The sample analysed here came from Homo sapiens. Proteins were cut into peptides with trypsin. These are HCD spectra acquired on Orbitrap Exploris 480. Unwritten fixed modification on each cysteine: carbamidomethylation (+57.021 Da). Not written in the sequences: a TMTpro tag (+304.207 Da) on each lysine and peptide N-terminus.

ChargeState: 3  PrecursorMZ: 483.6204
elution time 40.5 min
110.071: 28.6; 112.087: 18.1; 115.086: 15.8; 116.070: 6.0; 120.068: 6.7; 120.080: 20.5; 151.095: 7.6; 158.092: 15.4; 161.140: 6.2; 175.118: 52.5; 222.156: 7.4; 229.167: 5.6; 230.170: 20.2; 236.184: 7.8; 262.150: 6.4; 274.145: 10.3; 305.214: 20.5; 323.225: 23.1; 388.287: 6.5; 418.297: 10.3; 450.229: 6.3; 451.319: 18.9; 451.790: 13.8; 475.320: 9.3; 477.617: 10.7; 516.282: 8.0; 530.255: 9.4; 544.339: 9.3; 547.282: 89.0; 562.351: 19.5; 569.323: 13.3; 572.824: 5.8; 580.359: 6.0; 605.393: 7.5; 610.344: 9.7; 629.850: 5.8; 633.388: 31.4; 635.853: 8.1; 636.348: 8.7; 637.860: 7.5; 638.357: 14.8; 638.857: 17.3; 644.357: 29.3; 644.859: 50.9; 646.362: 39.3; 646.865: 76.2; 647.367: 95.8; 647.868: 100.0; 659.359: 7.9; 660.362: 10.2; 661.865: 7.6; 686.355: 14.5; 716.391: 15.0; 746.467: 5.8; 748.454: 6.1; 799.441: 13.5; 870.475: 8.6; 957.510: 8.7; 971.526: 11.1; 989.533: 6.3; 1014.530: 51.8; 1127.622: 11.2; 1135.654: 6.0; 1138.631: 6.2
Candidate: LGSALRPSTSR (0.99)
Mods: only the fixed ones
Monoisotopic mass: 1447.8432 Da
Precursor mass error: -2.6 ppm
Explained intensity: 37%
Bonds covered: 9 of 10
Protein match: Vimentin (VIM, P08670)
Taxon: Homo sapiens
Termini: one end was not made by the enzyme
Identified fragments: 112.087 is immonium R-17 | 158.092 is y1-17 | 175.118 is y1 | 262.150 is y2 | 274.145 is y5(2+) | 305.214 is cleaved tag | 418.297 is b1 | 450.229 is y4 | 451.790 is b6(2+) | 475.320 is b2 | 477.617 is prec-18(3+) | 516.282 is y10(2+) | 530.255 is y5-17 | 544.339 is b3-18 | 547.282 is y5 | 562.351 is b3 | 605.393 is a4 | 633.388 is b4 | 686.355 is y6-17 | 746.467 is b5 | 799.441 is y7-17 | 870.475 is y8-17 | 957.510 is y9-17 | 1014.530 is y10-17